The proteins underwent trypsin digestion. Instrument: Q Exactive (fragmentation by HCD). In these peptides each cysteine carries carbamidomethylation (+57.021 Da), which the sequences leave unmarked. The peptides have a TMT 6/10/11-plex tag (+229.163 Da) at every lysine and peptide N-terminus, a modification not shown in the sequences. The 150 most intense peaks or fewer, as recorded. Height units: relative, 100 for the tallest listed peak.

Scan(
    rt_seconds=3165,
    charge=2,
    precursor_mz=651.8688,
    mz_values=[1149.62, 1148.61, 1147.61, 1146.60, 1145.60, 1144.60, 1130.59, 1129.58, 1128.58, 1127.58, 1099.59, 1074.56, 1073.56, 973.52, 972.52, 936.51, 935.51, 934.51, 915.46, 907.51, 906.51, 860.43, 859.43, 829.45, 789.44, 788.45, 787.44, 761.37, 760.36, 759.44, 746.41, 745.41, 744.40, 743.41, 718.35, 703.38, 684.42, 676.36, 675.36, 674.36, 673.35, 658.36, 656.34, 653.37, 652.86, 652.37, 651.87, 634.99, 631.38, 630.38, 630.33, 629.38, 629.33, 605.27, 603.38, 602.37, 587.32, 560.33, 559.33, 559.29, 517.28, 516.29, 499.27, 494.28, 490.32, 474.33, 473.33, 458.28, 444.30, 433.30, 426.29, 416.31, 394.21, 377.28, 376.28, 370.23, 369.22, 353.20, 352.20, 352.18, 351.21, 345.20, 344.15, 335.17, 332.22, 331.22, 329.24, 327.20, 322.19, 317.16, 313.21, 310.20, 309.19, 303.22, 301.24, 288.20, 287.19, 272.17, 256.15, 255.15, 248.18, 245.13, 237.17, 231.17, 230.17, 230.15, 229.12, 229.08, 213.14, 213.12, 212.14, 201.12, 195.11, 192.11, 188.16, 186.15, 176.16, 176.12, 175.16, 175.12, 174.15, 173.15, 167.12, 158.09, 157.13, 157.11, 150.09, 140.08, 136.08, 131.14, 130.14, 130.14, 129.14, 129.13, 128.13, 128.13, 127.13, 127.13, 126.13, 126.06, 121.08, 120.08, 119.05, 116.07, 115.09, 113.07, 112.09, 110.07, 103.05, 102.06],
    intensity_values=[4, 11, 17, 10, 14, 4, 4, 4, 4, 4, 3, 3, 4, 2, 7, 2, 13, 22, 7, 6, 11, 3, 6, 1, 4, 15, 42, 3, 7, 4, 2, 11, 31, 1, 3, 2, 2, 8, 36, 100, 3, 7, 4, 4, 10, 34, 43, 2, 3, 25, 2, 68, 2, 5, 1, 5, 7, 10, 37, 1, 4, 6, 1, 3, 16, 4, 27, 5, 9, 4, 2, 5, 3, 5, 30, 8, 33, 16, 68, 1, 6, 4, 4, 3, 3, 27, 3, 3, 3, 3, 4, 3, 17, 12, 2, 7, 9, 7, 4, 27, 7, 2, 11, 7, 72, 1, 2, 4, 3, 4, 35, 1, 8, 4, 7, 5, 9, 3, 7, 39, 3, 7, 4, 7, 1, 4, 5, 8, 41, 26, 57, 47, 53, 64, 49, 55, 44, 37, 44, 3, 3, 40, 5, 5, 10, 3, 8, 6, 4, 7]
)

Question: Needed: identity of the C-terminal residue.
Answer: Arginine, written R.

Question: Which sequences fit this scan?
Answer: TLDDLFPPR
Probability correct: 0.99

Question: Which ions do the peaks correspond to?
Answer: 112.09 (R-NH3 immonium) | 120.08 (F immonium) | 121.08 (F immonium isotope) | 126.13 (reporter) | 127.13 (reporter) | 127.13 (reporter) | 128.13 (reporter) | 128.13 (reporter) | 129.13 (reporter) | 129.14 (reporter) | 130.14 (reporter) | 130.14 (reporter) | 131.14 (reporter) | 157.11 (y1-H2O) | 158.09 (y1-NH3) | 167.12 (internal PP-CO) | 175.12 (y1) | 176.12 (y1 isotope) | 195.11 (internal PP) | 201.12 (internal LD-CO) | 229.12 (internal LD) | 230.17 (tag ion) | 231.17 (tag ion isotope) | 245.13 (internal FP) | 255.15 (y2-NH3) | 256.15 (y2-NH3 isotope) | 272.17 (y2) | 303.22 (a1) | 331.22 (b1) | 332.22 (b1 isotope) | 344.15 (internal LDD) | 351.21 (y3-H2O) | 352.20 (y3-NH3) | 353.20 (y3-NH3 isotope) | 369.22 (y3) | 370.23 (y3 isotope) | 416.31 (a2) | 426.29 (b2-H2O) | 444.30 (b2) | 499.27 (y4-NH3) | 516.29 (y4) | 559.33 (b3) | 560.33 (b3 isotope) | 629.38 (y5) | 630.38 (y5 isotope) | 631.38 (y5 2nd isotope) | 651.87 (prec++) | 652.37 (prec++ isotope) | 652.86 (prec++ 2nd isotope) | 653.37 (prec++ 3rd isotope) | 656.34 (b4-H2O) | 674.36 (b4) | 675.36 (b4 isotope) | 676.36 (b4 2nd isotope) | 744.40 (y6) | 745.41 (y6 isotope) | 746.41 (y6 2nd isotope) | 759.44 (a5) | 787.44 (b5) | 788.45 (b5 isotope) | 789.44 (b5 2nd isotope) | 859.43 (y7) | 860.43 (y7 isotope) | 906.51 (a6) | 907.51 (a6 isotope) | 934.51 (b6) | 935.51 (b6 isotope) | 936.51 (b6 2nd isotope) | 972.52 (y8) | 973.52 (y8 isotope)

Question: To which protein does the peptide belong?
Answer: 5'-3' exoribonuclease 1 (Xrn1, P97789), residues 848 to 856.

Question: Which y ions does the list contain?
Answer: y1, y2, y3, y4, y5, y6, y7 and y8.